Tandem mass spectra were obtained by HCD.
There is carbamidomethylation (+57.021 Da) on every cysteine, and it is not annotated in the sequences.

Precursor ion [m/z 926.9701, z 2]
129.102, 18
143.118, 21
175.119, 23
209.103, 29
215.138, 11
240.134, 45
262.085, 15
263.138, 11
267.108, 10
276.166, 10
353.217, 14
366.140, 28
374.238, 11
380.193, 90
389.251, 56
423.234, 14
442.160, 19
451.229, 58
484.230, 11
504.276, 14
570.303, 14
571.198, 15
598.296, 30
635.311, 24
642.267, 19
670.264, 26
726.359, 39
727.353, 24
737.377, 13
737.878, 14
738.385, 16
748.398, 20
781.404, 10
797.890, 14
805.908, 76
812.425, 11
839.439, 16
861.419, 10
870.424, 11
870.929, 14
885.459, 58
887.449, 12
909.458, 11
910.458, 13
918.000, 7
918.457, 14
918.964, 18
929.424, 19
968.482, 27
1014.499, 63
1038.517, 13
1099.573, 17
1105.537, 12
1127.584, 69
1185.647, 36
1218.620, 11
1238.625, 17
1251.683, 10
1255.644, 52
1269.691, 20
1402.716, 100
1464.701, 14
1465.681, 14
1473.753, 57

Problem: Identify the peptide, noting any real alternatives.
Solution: LEHAFQLEHIMDLTR
Confidence: firm, 99%
Other candidates: none

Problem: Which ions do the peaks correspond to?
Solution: y1 at 175.119; internal-HA at 209.103; a2 at 215.138; internal-EH at 267.108; y2 at 276.166; b3 at 380.193; y3 at 389.251; a4 at 423.234; b4 at 451.229; internal-HAFQ at 484.230; y4 at 504.276; a5 at 570.303; b5 at 598.296; y5 at 635.311; b6 at 726.359; y12(2+) at 737.377; y12(2+) M+1 at 737.878; y12(2+) M+2 at 738.385; y6 at 748.398; y13(2+) at 805.908; b7 at 839.439; y14-H2O(2+) at 861.419; y14(2+) at 870.424; y14(2+) M+1 at 870.929; y7 at 885.459; p-NH3(2+) at 918.457; p-NH3(2+) M+1 at 918.964; b8 at 968.482; y8 at 1014.499; b9 at 1105.537; y9 at 1127.584; b10 at 1218.620; y10-NH3 at 1238.625; y10 at 1255.644; y11 at 1402.716; b12 at 1464.701; y12 at 1473.753